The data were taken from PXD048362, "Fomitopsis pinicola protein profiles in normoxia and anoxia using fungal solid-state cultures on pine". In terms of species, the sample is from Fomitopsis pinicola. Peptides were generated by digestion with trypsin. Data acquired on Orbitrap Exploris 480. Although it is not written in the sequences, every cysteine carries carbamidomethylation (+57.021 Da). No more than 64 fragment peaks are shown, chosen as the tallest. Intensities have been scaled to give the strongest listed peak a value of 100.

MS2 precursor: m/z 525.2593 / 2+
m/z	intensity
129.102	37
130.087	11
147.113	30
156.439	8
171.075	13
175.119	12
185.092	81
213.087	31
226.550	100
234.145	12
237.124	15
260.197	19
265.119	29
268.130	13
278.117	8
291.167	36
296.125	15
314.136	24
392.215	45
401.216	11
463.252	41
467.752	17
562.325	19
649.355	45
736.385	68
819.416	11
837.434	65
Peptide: DPTSSVATGSK
Certainty: 0.99
Calculated mass: 1048.5037 Da; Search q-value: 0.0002; Precursor neutral mass: 1048.504 Da
Peak assignments: y1 at 147.113 | y2 at 234.145 | y3 at 291.167 | y4 at 392.215 | y5 at 463.252 | y6 at 562.325 | y7 at 649.355 | y8 at 736.385 | y9 at 837.434 | y10(2+) at 467.752 | b2 at 213.087 | b3 at 314.136 | y1-H2O at 129.102 | y1-NH3 at 130.087 | y9-H2O at 819.416 | b3-H2O at 296.125 | a2 at 185.092